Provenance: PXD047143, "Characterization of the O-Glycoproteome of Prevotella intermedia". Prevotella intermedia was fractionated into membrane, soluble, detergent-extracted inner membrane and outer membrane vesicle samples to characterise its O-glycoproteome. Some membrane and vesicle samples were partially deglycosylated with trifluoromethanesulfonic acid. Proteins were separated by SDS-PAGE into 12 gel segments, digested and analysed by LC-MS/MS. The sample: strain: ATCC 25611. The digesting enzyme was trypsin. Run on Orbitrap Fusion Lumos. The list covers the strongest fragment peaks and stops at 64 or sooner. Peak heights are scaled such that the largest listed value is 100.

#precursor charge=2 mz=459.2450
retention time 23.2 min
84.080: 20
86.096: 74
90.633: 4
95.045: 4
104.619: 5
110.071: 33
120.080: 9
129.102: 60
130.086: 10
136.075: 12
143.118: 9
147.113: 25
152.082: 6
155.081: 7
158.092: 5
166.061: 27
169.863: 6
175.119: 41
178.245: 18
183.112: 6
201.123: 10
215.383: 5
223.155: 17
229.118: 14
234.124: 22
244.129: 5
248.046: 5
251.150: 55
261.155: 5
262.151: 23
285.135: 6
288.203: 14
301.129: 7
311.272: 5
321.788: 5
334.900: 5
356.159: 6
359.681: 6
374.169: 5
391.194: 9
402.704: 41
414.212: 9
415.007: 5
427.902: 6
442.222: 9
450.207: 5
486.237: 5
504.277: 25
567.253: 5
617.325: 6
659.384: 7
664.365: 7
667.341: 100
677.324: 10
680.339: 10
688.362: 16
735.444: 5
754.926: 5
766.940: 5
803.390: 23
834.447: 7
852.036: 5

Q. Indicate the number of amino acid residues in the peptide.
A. The peptide has 7 residues.

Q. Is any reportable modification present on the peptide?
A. No.

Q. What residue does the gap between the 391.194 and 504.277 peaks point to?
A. The separation is 113.083, consistent with leucine or isoleucine (L/I) at residue mass 113.084.

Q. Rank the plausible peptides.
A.
  LHYLESR | 99%

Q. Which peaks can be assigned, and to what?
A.
y1 +R	175.119
y2 +S	262.151
y3 +E	391.194
y4 +L	504.277
y5 +Y	667.341
y6^2 +H	402.704
b2 +LH	251.150
b3 +Y	414.212
y1-NH3	158.092
y3-NH3	374.169
y4-NH3^2	244.129
a2	223.155
internal HY	301.129
imm(L/I)	86.096
imm(H)	110.071
imm(Y)	136.075

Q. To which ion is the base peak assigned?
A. Ion y5 is the peak at m/z 667.341: the last 5 residues (YLESR), charge 1+.

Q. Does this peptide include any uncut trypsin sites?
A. No missed cleavages.